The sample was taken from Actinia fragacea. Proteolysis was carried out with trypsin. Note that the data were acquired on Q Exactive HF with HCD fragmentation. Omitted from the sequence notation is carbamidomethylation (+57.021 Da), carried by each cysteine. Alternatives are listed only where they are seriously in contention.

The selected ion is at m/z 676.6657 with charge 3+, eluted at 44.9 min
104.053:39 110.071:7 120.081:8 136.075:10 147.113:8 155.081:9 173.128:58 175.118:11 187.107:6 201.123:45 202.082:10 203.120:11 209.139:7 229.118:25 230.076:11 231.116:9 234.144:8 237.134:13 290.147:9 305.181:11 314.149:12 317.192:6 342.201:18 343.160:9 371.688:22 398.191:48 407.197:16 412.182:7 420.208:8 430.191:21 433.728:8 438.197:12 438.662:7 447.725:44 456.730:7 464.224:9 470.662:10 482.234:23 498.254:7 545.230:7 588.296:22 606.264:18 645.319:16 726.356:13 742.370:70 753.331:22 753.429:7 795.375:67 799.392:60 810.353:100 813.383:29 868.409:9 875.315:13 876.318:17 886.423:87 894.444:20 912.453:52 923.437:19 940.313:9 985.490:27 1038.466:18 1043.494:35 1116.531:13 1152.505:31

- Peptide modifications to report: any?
  No reportable modification.

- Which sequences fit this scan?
  HVTGSPFSVMVSGPGPADASK
Confidence: 0.99

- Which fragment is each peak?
  104.053: immonium M; 110.071: immonium H; 120.081: immonium F; 147.113: y(1); 155.081: internal GP; 173.128: internal VT-28; 187.107: internal SV; 201.123: internal VT; 203.120: internal VM-28; 209.139: a(2); 231.116: internal VM; 234.144: y(2); 237.134: b(2); 290.147: b(6)^2; 305.181: y(3); 343.160: internal TGSP; 371.688: y(8)^2; 398.191: b(8)-18^2; 407.197: b(8)^2; 420.208: y(4); 438.197: internal PGPAD; 447.725: b(9)-18^2; 456.730: b(9)^2; 464.224: b(5)-18; 482.234: b(5); 588.296: y(6); 645.319: y(7); 726.356: b(7); 742.370: y(8); 795.375: b(8)-18; 799.392: y(9); 813.383: b(8); 868.409: y(10)-18; 886.423: y(10); 894.444: b(9)-18; 912.453: b(9); 985.490: y(11); 1043.494: b(10); 1116.531: y(12)

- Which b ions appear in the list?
  b2, b5, b6, b7, b8, b9 and b10.

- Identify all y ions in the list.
  y1, y2, y3, y4, y6, y7, y8, y9, y10, y11 and y12.

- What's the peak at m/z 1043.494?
  Peak at m/z 1043.494, assigned b(10): the first 10 residues (HVTGSPFSVM), charge 1+.

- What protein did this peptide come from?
  Filamin-A-like (LOC116305872, A0A6P8IWE9, Actinia tenebrosa), residues 2317 to 2337.